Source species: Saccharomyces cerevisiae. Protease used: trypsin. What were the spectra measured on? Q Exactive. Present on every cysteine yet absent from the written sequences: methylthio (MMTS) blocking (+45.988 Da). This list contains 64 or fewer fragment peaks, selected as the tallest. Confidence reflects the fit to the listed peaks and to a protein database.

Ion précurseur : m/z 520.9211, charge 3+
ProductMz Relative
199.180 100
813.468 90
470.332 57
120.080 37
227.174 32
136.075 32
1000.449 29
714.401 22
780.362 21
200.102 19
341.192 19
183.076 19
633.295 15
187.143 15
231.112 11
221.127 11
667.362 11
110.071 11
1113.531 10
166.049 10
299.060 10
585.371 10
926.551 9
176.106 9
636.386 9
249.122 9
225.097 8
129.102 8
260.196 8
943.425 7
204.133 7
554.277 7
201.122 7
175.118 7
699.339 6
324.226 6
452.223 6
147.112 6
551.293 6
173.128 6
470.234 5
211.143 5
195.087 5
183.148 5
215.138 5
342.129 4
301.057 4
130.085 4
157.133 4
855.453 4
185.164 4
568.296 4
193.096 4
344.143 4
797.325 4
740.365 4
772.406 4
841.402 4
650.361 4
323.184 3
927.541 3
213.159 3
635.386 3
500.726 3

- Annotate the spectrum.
  - y1, 147.112
- y2, 204.133
- y3, 341.192
- y4, 470.234
- y5, 633.295
- y6, 780.362
- y7, 943.425
- y8, 1000.449
- y8²⁺, 500.726
- y9, 1113.531
- b2, 200.102
- y1-H2O, 129.102
- y1-NH3, 130.085
- y3-H2O, 323.184
- y4-H2O, 452.223
- b2-NH3, 183.076
- imm H, 110.071
- imm F, 120.080
- imm Y, 136.075

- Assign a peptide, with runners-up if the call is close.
  AQFTLGYFYEHGK
How sure: very high

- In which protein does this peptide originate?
  Chitin synthase regulator SKT5 (SKT5, P34226), residues 501 to 513.

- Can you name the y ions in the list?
  y1, y2, y3, y4, y5, y6, y7, y8 and y9.

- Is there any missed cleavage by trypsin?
  Missed cleavages: none.